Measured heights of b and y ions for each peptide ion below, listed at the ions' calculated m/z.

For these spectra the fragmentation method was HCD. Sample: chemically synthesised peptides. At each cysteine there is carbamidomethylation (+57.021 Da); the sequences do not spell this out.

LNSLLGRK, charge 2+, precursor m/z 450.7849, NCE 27
147.113/0.04 [y(1)]  228.134/0.41 [b(2)]  303.214/0.01 [y(2)]
315.166/0.21 [b(3)]  337.221/0.16 [y(6)^2+]  360.235/0.29 [y(3)]
394.243/0.41 [y(7)^2+]  428.250/0.05 [b(4)]  473.319/0.54 [y(4)]
586.404/0.26 [y(5)]  673.436/1.00 [y(6)]  754.457/0.03 [b(7)]
787.478/0.32 [y(7)]

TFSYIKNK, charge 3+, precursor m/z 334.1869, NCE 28
147.113/0.46 [y(1)]  249.123/0.11 [b(2)]  261.156/0.90 [y(2)]
333.203/0.36 [y(5)^2+]  376.719/0.52 [y(6)^2+]  389.251/0.63 [y(3)]
450.253/0.20 [y(7)^2+]  502.335/1.00 [y(4)]  665.398/0.51 [y(5)]
752.430/0.63 [y(6)]

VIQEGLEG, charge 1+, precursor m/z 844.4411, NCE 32
205.082/0.24 [y(2)]  213.160/0.71 [b(2)]  318.166/0.11 [y(3)]
341.218/1.00 [b(3)]  375.187/0.09 [y(4)]  470.261/0.33 [b(4)]
504.230/0.12 [y(5)]  527.282/0.79 [b(5)]  632.289/0.24 [y(6)]
640.366/0.24 [b(6)]

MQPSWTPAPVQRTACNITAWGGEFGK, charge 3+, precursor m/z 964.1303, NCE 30
147.113/0.02 [y(1)]  204.134/0.08 [y(2)]  260.106/0.45 [b(2)]
351.203/0.14 [y(3)]  357.159/0.02 [b(3)]  480.245/0.04 [y(4)]
537.267/0.08 [y(5)]  594.288/0.27 [y(6)]  630.270/0.02 [b(5)]
731.318/0.02 [b(6)]  780.367/0.20 [y(7)]  834.402/0.01 [y(15)^2+]
851.405/0.11 [y(8)]  952.452/0.12 [y(9)]  996.491/0.23 [y(18)^2+]
1032.010/0.05 [y(19)^2+]  1065.536/0.02 [y(10)]  1080.536/1.00 [y(20)^2+]
1131.060/0.29 [y(21)^2+]  1179.579/0.04 [y(11)]  1224.100/0.10 [y(22)^2+]
1267.616/0.06 [y(23)^2+]  1316.142/0.39 [y(24)^2+]  1339.610/0.01 [y(12)]

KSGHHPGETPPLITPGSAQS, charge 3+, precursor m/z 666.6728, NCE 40
106.050/0.41 [y(1)]  234.108/0.32 [y(2)]  410.215/0.23 [b(4)]
466.223/0.29 [b(9)^2+]  514.749/0.57 [b(10)^2+]  546.252/0.38 [y(6)]
547.274/1.00 [b(5)]  563.275/0.60 [b(11)^2+]  619.817/0.66 [b(12)^2+]
644.326/0.13 [b(6)]  676.359/0.37 [b(13)^2+]  726.883/0.12 [b(14)^2+]
830.390/0.17 [b(8)]  931.438/0.30 [b(9)]  1238.628/0.14 [b(12)]

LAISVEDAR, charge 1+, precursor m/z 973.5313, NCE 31
175.119/0.20 [y(1)]  185.128/0.04 [b(2)]  246.156/1.00 [y(2)]
298.213/0.03 [b(3)]  361.183/0.17 [y(3)]  385.245/0.05 [b(4)]
484.313/0.02 [b(5)]  676.326/0.04 [y(6)]  728.383/0.04 [b(7)]

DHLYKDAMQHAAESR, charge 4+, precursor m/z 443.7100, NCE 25
175.119/0.07 [y(1)]  253.093/0.63 [b(2)]  262.151/0.33 [y(2)]
267.138/0.13 [y(5)^2+]  329.171/0.07 [b(5)^2+]  335.667/0.20 [y(6)^2+]
366.177/0.57 [b(3)]  386.685/0.27 [b(6)^2+]  391.194/0.43 [y(3)]
399.696/0.07 [y(7)^2+]  413.857/0.47 [b(10)^3+]  415.200/0.47 [y(11)^3+]
422.203/0.10 [b(7)^2+]  437.536/0.27 [b(11)^3+]  461.215/0.07 [b(12)^3+]
462.231/1.00 [y(4)]  465.217/0.33 [y(8)^2+]  469.554/0.20 [y(12)^3+]
500.735/0.60 [y(9)^2+]  504.230/0.07 [b(13)^3+]  507.249/0.60 [y(13)^3+]
529.241/0.27 [b(4)]  533.268/0.60 [y(5)]  551.753/0.13 [b(9)^2+]
558.249/0.77 [y(10)^2+]  620.282/0.37 [b(10)^2+]  622.296/0.17 [y(11)^2+]
657.336/0.07 [b(5)]  670.327/0.17 [y(6)]

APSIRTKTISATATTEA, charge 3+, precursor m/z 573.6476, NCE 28
169.097/0.11 [b(2)]  219.098/0.37 [y(2)]  256.129/0.11 [b(3)]
320.145/0.22 [y(3)]  369.213/0.02 [b(4)]  377.732/0.04 [b(7)^2+]
421.193/0.04 [y(4)]  428.256/0.07 [b(8)^2+]  484.798/0.11 [b(9)^2+]
525.314/0.11 [b(5)]  528.314/0.07 [b(10)^2+]  563.833/0.15 [b(11)^2+]
614.356/0.57 [b(12)^2+]  626.362/0.04 [b(6)]  649.875/0.93 [b(13)^2+]
700.399/1.00 [b(14)^2+]  750.923/0.98 [b(15)^2+]  754.457/0.07 [b(7)]
775.923/0.07 [y(15)^2+]  815.444/0.78 [b(16)^2+]  855.505/0.04 [b(8)]
968.589/0.09 [b(9)]  1126.658/0.04 [b(11)]  1227.706/0.04 [b(12)]

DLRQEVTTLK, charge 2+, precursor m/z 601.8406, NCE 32
147.113/0.52 [y(1)]  229.118/0.02 [b(2)]  260.197/0.30 [y(2)]
321.664/0.04 [b(5)^2+]  361.245/0.14 [y(3)]  371.198/0.04 [b(6)^2+]
385.219/0.06 [b(3)]  421.722/0.06 [b(7)^2+]  462.292/0.10 [y(4)]
472.246/0.02 [b(8)^2+]  487.785/0.04 [y(8)^2+]  513.278/0.02 [b(4)]
544.327/1.00 [y(9)^2+]  561.361/0.06 [y(5)]  642.321/0.22 [b(5)]
741.389/0.20 [b(6)]  818.462/0.04 [y(7)]  842.437/0.20 [b(7)]
943.484/0.50 [b(8)]  1056.568/0.32 [b(9)]